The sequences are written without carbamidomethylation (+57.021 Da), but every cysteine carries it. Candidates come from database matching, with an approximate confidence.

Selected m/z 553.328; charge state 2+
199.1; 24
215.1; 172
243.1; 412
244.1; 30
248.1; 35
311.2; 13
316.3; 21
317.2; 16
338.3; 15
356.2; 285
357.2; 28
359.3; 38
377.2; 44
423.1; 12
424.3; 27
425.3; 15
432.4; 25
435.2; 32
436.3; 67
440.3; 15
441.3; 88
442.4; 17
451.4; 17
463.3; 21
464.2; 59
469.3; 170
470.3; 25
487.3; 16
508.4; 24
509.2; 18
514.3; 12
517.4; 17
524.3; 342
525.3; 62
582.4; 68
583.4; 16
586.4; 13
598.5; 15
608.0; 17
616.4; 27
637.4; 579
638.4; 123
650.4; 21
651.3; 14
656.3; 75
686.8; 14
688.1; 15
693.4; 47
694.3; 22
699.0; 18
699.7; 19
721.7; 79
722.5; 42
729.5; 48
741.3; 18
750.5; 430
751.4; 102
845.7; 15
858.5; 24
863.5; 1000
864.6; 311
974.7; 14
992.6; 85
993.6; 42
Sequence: IELILFETK [99%]
PTMs: none
Elemental formula: C53H88N10O15
Monoisotopic mass: 1104.6431 Da
Intensity explained: 82%
Cleavages seen: 7 of 8
Source protein: DUF4231 domain-containing protein (mhp087, Q601W4)
Protein positions: 123-131
Protein's organism: Mesomycoplasma hyopneumoniae
Observed mass: 1104.641 Da
Order not fixed by the main ion series: T8-K9
Labelled peaks:
* 215.1 = a2
* 243.1 = b2
* 248.1 = y2
* 356.2 = b3
* 357.2 = b3 iso1
* 359.3 = y3-H2O
* 377.2 = y3
* 432.4 = y7(2+)
* 441.3 = a4
* 469.3 = b4
* 470.3 = b4 iso1
* 524.3 = y4
* 525.3 = y4 iso1
* 582.4 = b5
* 583.4 = b5 iso1
* 637.4 = y5
* 638.4 = y5 iso1
* 729.5 = b6
* 750.5 = y6
* 751.4 = y6 iso1
* 858.5 = b7
* 863.5 = y7
* 864.6 = y7 iso1
* 992.6 = y8
* 993.6 = y8 iso1

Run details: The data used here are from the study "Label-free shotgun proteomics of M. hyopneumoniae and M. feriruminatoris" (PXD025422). Organisms in this study: Mesomycoplasma hyopneumoniae 232 and Mycoplasma feriruminatoris. Washed cell pellets lysed in urea or SDS (FASP) buffer, reduced, alkylated, digested with Lys-C then trypsin, C18 desalted; nanoLC C18 120 min gradient on LTQ-Orbitrap Velos Pro, positive DDA top-20 CID. Digestion enzyme: trypsin. The mass spectrometer used was LTQ Orbitrap Velos, with CID as the fragmentation method. Low-resolution MS/MS; allow 0.5 m/z on fragment masses.